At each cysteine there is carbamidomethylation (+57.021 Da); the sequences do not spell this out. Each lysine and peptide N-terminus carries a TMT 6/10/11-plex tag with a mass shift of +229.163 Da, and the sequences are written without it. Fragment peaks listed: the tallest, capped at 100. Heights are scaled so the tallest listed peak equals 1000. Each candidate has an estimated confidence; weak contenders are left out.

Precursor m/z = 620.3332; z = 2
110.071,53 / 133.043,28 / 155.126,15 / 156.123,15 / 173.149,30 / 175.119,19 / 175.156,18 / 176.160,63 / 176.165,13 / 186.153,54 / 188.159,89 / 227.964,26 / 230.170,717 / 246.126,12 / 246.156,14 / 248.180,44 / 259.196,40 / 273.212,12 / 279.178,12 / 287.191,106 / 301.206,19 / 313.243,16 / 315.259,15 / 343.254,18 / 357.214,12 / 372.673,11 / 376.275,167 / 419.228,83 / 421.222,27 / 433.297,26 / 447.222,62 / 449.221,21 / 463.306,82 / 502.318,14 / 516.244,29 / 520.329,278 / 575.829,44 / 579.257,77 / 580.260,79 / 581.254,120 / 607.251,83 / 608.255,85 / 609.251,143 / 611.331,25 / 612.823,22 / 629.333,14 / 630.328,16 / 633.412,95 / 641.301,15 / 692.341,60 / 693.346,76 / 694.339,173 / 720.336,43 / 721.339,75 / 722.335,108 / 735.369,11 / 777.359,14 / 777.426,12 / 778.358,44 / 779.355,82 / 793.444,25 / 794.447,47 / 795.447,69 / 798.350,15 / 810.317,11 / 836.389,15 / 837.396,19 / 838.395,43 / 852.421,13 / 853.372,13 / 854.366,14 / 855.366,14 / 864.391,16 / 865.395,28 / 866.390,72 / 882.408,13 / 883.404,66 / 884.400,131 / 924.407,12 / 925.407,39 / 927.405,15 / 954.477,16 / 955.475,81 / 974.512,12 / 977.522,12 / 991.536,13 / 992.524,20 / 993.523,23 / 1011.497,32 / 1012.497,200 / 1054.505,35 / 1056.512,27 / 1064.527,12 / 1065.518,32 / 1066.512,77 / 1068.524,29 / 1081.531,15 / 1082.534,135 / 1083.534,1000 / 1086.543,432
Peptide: GCCIGSK (prob. 99%)
Monoisotopic mass: 1238.6517 Da | Precursor error: +0.1 ppm | Residues the ladder does not order: none
Annotated peaks: y1 376.275, y2 463.306, y3 520.329, y4 633.412, y5 793.444, b1 287.191, b2 447.222, b3 607.251, b4 720.336, b5 777.359, b6 864.391, y3-18 502.318, a1 259.196, a2 419.228, a3 579.257, a4 692.341, a6 836.389, prec-18^2 611.331, C(cam) immonium 133.043, tag ion 230.170

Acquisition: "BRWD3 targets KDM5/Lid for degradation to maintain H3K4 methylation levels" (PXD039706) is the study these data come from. Source organism: Drosophila melanogaster. The sample: material: embryos; time: 18-24 h after egg laying; extract: anti-HA immunoprecipitation; mixed conditions: BRWD3-HA IP and Oregon-R control IP, 3 replicates each. The digesting enzyme was trypsin. Instrument: Orbitrap Fusion; fragmentation: HCD.